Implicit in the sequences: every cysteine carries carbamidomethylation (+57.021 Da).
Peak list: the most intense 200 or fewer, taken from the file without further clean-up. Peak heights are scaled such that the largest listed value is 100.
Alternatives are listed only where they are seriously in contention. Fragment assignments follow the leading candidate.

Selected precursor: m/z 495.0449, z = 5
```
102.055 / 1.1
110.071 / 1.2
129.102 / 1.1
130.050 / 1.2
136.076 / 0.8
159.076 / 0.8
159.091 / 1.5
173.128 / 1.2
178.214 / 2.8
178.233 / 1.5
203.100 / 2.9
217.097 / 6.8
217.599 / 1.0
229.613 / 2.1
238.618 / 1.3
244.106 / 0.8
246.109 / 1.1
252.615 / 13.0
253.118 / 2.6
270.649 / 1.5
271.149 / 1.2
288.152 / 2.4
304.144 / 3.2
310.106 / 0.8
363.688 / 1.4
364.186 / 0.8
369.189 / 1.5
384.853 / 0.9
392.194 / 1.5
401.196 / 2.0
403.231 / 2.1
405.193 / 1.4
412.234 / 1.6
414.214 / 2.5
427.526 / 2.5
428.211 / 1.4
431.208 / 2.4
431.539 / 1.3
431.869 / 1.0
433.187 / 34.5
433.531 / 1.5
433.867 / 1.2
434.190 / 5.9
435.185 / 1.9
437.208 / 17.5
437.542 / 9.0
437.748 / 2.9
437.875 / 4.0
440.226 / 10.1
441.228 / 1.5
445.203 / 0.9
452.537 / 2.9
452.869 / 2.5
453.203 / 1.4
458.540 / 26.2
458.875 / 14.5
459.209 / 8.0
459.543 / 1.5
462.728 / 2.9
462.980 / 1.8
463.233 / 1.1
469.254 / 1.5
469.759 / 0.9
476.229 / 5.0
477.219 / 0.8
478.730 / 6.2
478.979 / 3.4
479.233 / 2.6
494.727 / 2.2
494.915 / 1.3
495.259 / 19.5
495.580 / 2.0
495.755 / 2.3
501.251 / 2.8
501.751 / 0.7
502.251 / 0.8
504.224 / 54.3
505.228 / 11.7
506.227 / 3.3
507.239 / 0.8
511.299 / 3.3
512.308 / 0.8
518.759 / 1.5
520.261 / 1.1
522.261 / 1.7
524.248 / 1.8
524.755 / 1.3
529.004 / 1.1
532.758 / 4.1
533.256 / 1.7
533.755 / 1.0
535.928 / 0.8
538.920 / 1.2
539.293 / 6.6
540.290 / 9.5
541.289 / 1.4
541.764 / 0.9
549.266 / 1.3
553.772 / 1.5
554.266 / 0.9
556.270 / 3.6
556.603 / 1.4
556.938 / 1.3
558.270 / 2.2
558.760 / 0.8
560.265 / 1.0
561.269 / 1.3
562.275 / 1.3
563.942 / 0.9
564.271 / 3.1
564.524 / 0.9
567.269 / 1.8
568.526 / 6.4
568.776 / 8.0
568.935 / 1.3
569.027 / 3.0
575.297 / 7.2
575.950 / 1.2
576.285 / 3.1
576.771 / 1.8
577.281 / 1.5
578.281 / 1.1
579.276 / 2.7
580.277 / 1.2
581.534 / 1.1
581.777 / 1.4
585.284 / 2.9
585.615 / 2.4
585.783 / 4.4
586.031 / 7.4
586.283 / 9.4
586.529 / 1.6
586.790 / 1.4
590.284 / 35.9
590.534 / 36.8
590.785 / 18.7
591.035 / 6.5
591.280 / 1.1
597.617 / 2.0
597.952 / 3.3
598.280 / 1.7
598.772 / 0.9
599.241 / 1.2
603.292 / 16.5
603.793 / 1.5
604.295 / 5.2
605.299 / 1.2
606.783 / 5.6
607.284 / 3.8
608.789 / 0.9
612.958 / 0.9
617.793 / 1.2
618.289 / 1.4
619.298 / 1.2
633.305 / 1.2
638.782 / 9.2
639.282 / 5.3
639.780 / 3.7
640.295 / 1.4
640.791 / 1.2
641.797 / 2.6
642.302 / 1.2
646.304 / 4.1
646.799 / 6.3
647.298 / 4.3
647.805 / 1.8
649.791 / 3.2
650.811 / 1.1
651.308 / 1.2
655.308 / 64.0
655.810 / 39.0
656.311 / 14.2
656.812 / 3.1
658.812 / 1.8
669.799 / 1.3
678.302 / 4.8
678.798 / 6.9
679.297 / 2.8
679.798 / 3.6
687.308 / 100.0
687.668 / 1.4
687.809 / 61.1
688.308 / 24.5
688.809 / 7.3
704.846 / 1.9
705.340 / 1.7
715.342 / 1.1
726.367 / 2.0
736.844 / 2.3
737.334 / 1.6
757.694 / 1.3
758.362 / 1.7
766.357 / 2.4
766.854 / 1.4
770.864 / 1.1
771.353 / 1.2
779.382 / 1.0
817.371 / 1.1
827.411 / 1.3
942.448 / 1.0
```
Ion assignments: 403.231: y3 +RVE, 540.290: y4 +H, 270.649: y4^2, 726.367: y5 +W, 363.688: y5^2, 827.411: y6 +T, 414.214: y6^2, 942.448: y7 +D, 715.342: y11^2, 779.382: y12^2 +Q, 757.694: y18^3, 586.283: b10^2, 650.811: b11^2 +E, 130.050: y1-18, 462.728: y7-18^2, 770.864: y12-17^2, 640.295: b6-17, 577.281: b10-18^2, 641.797: b11-18^2, 173.128: a2, 102.055: imm(E), 110.071: imm(H), 159.091: imm(W), 364.186: y5^2 iso1, 463.233: y7-18^2 iso1, 541.289: y4 iso1, 586.790: b10^2 iso1, 642.302: b11-18^2 iso1, 651.308: b11^2 iso1
Hits:
1. ISGERNKEQEEKTDTWHRVE (0.90)
Mods: none; Precursor mass error: +1.8 ppm; Cleavages seen: 10 of 19; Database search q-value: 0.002; Neutral mass: 2470.188 Da; Stretches of unproven order: I1-S2, G3-E8, K12-T13, R18-E20

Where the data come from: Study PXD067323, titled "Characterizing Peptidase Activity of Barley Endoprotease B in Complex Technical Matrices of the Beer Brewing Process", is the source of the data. Organisms in this study: Hordeum vulgare subsp. vulgare and Komagataella phaffii. No protease was used to prepare these peptides. Acquisition: HCD on Orbitrap Fusion Lumos.